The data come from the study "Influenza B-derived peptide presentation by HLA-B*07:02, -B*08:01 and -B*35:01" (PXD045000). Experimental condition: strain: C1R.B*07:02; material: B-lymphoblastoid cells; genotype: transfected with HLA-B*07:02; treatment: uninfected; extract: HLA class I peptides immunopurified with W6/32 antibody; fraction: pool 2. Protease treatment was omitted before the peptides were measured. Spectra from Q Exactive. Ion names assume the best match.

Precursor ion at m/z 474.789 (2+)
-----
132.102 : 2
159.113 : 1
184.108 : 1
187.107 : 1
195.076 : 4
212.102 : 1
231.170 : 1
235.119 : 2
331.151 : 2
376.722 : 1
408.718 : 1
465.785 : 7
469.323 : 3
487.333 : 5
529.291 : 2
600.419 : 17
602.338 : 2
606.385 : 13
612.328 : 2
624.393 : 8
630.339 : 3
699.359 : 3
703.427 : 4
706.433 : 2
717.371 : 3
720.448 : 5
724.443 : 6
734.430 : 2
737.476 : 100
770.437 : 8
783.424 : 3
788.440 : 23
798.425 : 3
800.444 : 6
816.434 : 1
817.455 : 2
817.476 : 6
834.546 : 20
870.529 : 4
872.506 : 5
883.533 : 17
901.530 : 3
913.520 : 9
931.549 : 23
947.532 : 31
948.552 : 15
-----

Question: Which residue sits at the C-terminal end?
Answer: Leucine or isoleucine, written L/I.

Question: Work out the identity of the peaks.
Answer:
| m/z | ion |
|---|---|
| 132.102 | y1 |
| 487.333 | y4 |
| 600.419 | y5 |
| 737.476 | y6 |
| 212.102 | b2 |
| 817.476 | b7 |
| 469.323 | y4-H2O |
| 720.448 | y6-NH3 |
| 195.076 | b2-NH3 |
| 331.151 | b3-H2O |
| 800.444 | b7-NH3 |
| 184.108 | a2 |
| 465.785 | parent-H2O++ |
| 235.119 | internal-PH |

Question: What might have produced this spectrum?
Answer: NPHLRAKL
Confidence: 0.99

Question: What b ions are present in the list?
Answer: b2 and b7.

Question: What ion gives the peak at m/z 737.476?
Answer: Peak m/z 737.476 -> y6: the last 6 residues (HLRAKL), charge 1+.

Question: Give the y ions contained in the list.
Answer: y1, y4, y5 and y6.

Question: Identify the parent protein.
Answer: Ubiquitin conjugation factor E4 A (UBE4A, Q14139), residues 673 to 680.